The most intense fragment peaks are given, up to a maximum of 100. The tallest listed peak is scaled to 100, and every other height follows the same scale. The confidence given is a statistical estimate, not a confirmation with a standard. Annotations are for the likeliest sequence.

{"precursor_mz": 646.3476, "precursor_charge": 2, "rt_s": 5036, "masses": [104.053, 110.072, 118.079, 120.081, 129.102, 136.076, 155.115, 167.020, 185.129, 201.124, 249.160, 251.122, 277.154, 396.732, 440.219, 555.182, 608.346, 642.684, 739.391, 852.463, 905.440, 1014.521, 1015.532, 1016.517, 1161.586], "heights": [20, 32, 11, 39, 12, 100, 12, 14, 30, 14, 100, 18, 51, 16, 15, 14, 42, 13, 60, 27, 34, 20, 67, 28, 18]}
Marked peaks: a2 at 249.160, Y immonium at 136.076, y8 at 1015.532, y6 at 739.391, b2 at 277.154, y5 at 608.346, y7 at 852.463, M immonium at 104.053, b3 at 440.219
Candidates:
- YIYIMGIQER[+6.0201] (0.70)
Neutral mass: 1290.681 Da

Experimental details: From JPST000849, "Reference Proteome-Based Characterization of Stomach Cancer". The sample derives from Homo sapiens. Quantitative proteomic characterization of stomach (gastric) cancer cell lines using a SILAC-labelled reference proteome as an internal standard. Several gastric cancer cell lines (SNU-1, SNU-5, SNU-16, MKN-45, MKN-74) were analysed with replicates and peptide fractionation. The sample: strain: SNU-1; material: cells; health: stomach cancer; fraction: fraction 7. The proteins were cleaved with trypsin. Acquired on Q Exactive with HCD.